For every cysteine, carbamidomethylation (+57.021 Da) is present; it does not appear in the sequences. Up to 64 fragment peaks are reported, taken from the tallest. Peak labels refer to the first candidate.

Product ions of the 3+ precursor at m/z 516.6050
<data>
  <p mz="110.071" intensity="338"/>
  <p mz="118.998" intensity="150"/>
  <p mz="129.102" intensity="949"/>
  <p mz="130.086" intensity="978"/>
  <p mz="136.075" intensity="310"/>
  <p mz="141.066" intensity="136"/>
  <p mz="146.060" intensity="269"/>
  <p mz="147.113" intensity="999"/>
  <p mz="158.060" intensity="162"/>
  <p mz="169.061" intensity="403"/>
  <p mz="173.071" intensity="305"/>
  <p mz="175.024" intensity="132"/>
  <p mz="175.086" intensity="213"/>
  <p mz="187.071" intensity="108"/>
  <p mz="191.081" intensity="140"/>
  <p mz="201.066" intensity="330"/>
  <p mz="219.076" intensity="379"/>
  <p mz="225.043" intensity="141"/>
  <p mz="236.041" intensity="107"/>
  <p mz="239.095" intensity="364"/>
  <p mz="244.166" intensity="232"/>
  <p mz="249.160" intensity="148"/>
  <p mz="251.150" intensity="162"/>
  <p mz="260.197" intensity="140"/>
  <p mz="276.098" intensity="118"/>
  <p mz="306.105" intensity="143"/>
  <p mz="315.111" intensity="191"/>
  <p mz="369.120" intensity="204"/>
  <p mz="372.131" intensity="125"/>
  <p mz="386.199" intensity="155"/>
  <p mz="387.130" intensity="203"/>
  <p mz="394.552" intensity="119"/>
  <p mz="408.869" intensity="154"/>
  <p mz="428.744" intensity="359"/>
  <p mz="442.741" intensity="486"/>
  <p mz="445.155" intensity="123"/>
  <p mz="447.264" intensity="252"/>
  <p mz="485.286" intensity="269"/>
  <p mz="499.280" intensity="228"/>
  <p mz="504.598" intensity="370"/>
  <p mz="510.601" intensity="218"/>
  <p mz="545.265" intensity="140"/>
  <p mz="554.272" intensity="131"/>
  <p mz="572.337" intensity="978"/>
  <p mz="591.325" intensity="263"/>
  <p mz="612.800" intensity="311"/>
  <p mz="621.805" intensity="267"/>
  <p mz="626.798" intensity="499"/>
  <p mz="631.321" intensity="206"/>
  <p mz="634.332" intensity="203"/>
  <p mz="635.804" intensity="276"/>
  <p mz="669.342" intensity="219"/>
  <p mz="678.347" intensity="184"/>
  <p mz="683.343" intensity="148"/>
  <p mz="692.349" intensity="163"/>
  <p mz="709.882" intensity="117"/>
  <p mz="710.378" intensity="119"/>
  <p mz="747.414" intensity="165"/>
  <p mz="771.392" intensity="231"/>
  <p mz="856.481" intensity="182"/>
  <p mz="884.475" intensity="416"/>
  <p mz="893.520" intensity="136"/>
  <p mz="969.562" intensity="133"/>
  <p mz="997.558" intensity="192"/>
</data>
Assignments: 147.113: y1 | 260.197: y2 | 893.520: y7 | 447.264: y7(2+) | 572.337: y9(2+) | 709.882: y11(2+) | 187.071: b2 | 129.102: y1-18 | 130.086: y1-17 | 747.414: y6-18 | 169.061: b2-18 | 387.130: b3-18 | 554.272: b9-18(2+) | 635.804: b10-18(2+) | 692.349: b11-18(2+) | 510.601: prec-18(3+) | 110.071: immonium H | 136.075: immonium Y | 710.378: y11(2+) isotope
Sequence: EGW[+31.9898]LHKRGEYIK
Match probability: 0.90
Mods: dioxidation on W3
Formula: C70H106N20O20
Calculated monoisotopic mass: 1546.7892 Da
Precursor mass error: +2.5 ppm
Cleavages seen: 6 of 11
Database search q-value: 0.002
Precursor neutral mass: 1546.793 Da

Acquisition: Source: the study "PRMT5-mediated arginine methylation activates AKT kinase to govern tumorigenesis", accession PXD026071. The sample was taken from Homo sapiens. The study asks whether arginine methylation directly regulates AKT kinase activity and identifies PRMT5-mediated symmetric dimethylation of AKT1 at R391. For mass spectrometry, HA-AKT1 was expressed in HEK293T cells, immunoprecipitated, gel-purified and digested to map the methylation site. HA-AKT1 immunoprecipitated from transfected HEK293T cells, SDS-PAGE band excised, trypsin digested; EASY nLC 1200, C18 50 cm column, 180 min gradient; Orbitrap Fusion Lumos DDA with HCD; MaxQuant search. Recorded for this sample: strain: HEK293T; material: cells; genotype: HA-AKT1 overexpression; time: 48 h post transfection; extract: HA immunoprecipitation, AKT1 gel band. Digestion: trypsin. Mass spectrometer Orbitrap Fusion Lumos, fragmentation HCD.